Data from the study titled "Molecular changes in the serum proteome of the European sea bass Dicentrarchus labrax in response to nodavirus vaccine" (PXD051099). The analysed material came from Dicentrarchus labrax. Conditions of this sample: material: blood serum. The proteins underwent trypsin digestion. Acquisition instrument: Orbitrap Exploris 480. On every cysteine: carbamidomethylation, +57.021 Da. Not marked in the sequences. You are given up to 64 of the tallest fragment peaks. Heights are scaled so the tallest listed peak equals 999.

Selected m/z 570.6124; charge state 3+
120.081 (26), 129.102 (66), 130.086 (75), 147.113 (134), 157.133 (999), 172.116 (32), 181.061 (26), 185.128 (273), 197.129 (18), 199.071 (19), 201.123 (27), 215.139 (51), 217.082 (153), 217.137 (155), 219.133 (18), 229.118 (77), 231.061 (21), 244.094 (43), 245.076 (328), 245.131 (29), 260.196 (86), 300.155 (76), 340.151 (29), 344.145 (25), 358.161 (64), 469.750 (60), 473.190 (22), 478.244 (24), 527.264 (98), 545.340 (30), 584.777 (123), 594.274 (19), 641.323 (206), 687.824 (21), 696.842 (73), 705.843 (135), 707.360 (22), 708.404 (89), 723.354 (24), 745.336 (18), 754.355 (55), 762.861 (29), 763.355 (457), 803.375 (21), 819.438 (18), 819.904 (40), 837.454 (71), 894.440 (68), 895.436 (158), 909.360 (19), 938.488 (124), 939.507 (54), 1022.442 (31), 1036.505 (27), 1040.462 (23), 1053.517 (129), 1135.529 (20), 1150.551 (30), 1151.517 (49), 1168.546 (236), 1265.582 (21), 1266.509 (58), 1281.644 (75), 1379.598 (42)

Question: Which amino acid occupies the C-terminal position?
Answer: Lysine, K.

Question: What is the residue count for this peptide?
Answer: 14 amino acid residues.

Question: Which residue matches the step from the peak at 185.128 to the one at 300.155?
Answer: Peak-to-peak difference 115.027; matches aspartate (D), residue mass 115.027.

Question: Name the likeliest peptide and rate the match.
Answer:
1. ALDQ(+0.98)LDDTEYRELK	high

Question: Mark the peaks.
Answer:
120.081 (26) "unknown", 129.102 (66) "y1-H2O", 130.086 (75) "y1-NH3", 147.113 (134) "y1", 157.133 (999) "a2", 172.116 (32) "unknown", 181.061 (26) "unknown", 185.128 (273) "b2", 197.129 (18) "unknown", 199.071 (19) "int. DT-H2O", 201.123 (27) "int. LD-CO", 215.139 (51) "unknown", 217.082 (153) "int. DT", 217.137 (155) "unknown", 219.133 (18) "unknown", 229.118 (77) "int. LD", 231.061 (21) "int. DD", 244.094 (43) "unknown", 245.076 (328) "int. DQ(+0.98)", 245.131 (29) "unknown", 260.196 (86) "y2", 300.155 (76) "b3", 340.151 (29) "unknown", 344.145 (25) "int. LDD", 358.161 (64) "int. LDQ(+0.98)", 469.750 (60) "y7²⁺", 473.190 (22) "int. DQ(+0.98)LD", 478.244 (24) "unknown", 527.264 (98) "y8²⁺", 545.340 (30) "y4", 584.777 (123) "y9²⁺", 594.274 (19) "unknown", 641.323 (206) "y10²⁺", 687.824 (21) "unknown", 696.842 (73) "y11-H2O²⁺", 705.843 (135) "y11²⁺", 707.360 (22) "unknown", 708.404 (89) "y5", 723.354 (24) "unknown", 745.336 (18) "unknown", 754.355 (55) "y12-H2O²⁺", 762.861 (29) "unknown", 763.355 (457) "y12²⁺", 803.375 (21) "unknown", 819.438 (18) "y6-H2O", 819.904 (40) "y13²⁺", 837.454 (71) "y6", 894.440 (68) "unknown", 895.436 (158) "unknown", 909.360 (19) "unknown", 938.488 (124) "y7", 939.507 (54) "unknown", 1022.442 (31) "unknown", 1036.505 (27) "unknown", 1040.462 (23) "unknown", 1053.517 (129) "y8", 1135.529 (20) "unknown", 1150.551 (30) "unknown", 1151.517 (49) "y9-NH3", 1168.546 (236) "y9", 1265.582 (21) "unknown", 1266.509 (58) "unknown", 1281.644 (75) "y10", 1379.598 (42) "unknown"